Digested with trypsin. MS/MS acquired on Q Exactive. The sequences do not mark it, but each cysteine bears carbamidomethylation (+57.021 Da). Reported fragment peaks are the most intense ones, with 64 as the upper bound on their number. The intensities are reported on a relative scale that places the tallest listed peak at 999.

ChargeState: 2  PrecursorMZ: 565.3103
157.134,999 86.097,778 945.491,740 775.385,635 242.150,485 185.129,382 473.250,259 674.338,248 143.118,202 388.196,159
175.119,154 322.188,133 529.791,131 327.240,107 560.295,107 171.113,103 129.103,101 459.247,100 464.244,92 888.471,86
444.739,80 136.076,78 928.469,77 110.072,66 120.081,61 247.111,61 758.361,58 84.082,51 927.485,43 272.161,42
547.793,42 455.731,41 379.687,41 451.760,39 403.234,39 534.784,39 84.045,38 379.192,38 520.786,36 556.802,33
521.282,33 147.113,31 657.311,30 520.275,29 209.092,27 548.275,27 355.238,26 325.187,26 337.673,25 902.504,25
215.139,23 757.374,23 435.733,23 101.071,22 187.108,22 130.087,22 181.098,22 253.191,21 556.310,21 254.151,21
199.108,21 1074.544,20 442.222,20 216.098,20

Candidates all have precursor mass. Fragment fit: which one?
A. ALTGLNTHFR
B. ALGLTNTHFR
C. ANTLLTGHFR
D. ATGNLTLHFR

(B)
In terms of matched b and y ions, the counts are 10 for A, 16 for B, 4 for C and 4 for D.

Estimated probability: 0.99
Annotation:
86.097 immonium L/I
110.072 immonium H
120.081 immonium F
143.118 LG-CO internal
157.134 a2
171.113 LG internal
175.119 y1
185.129 b2
215.139 LT internal
216.098 TN internal
242.150 b3
254.151 GLT-H2O internal
272.161 GLT internal
322.188 y2
327.240 a4
337.673 y5²⁺
355.238 b4
379.192 y6-H2O²⁺
379.687 y6-NH3²⁺
388.196 y6²⁺
435.733 y7-H2O²⁺
442.222 y3-NH3
444.739 y7²⁺
459.247 y3
464.244 y8-H2O²⁺
473.250 y8²⁺
520.786 y9-H2O²⁺
521.282 y9-NH3²⁺
529.791 y9²⁺
556.310 precursor-H2O²⁺
556.802 precursor-NH3²⁺
560.295 y4
657.311 y5-NH3
674.338 y5
757.374 y6-H2O
758.361 y6-NH3
775.385 y6
888.471 y7
927.485 y8-H2O
928.469 y8-NH3
945.491 y8